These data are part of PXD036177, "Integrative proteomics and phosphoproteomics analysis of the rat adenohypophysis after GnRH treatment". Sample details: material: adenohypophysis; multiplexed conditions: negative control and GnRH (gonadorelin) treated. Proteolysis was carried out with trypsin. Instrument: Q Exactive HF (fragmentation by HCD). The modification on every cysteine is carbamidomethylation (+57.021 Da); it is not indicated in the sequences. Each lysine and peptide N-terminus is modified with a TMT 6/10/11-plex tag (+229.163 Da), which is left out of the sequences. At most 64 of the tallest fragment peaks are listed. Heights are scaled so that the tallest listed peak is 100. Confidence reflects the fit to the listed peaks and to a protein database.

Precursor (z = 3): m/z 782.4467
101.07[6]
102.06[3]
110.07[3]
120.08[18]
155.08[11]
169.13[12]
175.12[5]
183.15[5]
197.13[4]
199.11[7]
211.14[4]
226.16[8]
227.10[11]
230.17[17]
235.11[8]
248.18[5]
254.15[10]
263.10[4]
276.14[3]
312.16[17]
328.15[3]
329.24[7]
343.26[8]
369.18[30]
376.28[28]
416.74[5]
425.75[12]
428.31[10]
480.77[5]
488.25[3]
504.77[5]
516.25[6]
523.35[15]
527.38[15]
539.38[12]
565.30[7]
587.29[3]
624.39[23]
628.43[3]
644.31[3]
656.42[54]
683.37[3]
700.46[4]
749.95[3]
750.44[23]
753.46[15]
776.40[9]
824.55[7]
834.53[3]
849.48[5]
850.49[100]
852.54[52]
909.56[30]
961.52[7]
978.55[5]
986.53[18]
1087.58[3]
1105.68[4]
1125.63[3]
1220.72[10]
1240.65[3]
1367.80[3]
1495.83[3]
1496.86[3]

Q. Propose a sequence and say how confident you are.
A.
* VVVEPVGPVDFQPETFK (very strong)

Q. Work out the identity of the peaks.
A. 101.07 [immonium Q]; 102.06 [immonium E]; 120.08 [immonium F]; 155.08 [int(GP)]; 169.13 [int(PV-CO)]; 197.13 [int(PV)]; 199.11 [int(EP-CO)]; 227.10 [int(EP)]; 230.17 [tag ion]; 235.11 [int(DF-CO)]; 254.15 [int(PVG)]; 263.10 [int(DF)]; 276.14 [int(FQ)]; 312.16 [int(PVD)]; 328.15 [int(PET)]; 329.24 [b(1)]; 369.18 [int(GPVD)]; 376.28 [y(1)]; 416.74 [y(5)-H2O++]; 425.75 [y(5)++]; 428.31 [b(2)]; 480.77 [y(6)-H2O++]; 523.35 [y(2)]; 527.38 [b(3)]; 565.30 [int(PVGPVD)]; 587.29 [int(PVDFQ)]; 624.39 [y(3)]; 628.43 [a(4)]; 656.42 [b(4)]; 824.55 [a(6)]; 834.53 [b(6)-H2O]; 850.49 [y(5)]; 852.54 [b(6)]; 909.56 [b(7)]; 961.52 [y(6)-NH3]; 978.55 [y(6)]; 1105.68 [b(9)]; 1125.63 [y(7)]; 1220.72 [b(10)]; 1240.65 [y(8)]; 1495.83 [b(12)]

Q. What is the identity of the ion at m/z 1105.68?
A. The peak at m/z 1105.68 belongs to b(9), i.e. the first 9 residues (VVVEPVGPV), charge 1+.